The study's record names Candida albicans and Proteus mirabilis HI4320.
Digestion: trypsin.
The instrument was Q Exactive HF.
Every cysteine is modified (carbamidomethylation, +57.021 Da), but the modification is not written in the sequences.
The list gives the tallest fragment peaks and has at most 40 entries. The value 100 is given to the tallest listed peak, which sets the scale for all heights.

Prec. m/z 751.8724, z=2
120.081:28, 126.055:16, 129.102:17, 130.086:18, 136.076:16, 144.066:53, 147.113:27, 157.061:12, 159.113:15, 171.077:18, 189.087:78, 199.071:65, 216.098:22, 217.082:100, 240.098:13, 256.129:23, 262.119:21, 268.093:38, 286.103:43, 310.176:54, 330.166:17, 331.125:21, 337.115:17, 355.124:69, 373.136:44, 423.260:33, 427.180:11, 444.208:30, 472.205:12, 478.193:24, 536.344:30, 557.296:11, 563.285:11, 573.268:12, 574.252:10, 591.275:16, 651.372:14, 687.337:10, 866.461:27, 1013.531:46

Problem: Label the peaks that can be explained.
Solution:
ion	m/z
y1	147.11
y2	310.18
y3	423.26
y4	536.34
y5	651.37
y7	866.46
y8	1013.53
b2	217.08
y1-H2O	129.10
y1-NH3	130.09
b2-H2O	199.07
b3-H2O	286.10
b4-H2O	373.14
b5-H2O	472.21
a2	189.09
int(NT)	216.10
int(FN)	262.12
int(TDL)	330.17
int(NTD)	331.13
int(NTDL)	444.21
int(FNTD)	478.19
Imm-F	120.08
Imm-Y	136.08

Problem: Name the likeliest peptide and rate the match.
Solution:
1) DTSSVFNTDLLYK (99%)

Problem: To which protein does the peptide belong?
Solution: Fumarate reductase flavoprotein subunit (frdA, B4EWY7, Proteus mirabilis), residues 494 to 506.

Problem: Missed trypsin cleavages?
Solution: Missed cleavages: none.

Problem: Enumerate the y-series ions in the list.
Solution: y1, y2, y3, y4, y5, y7 and y8.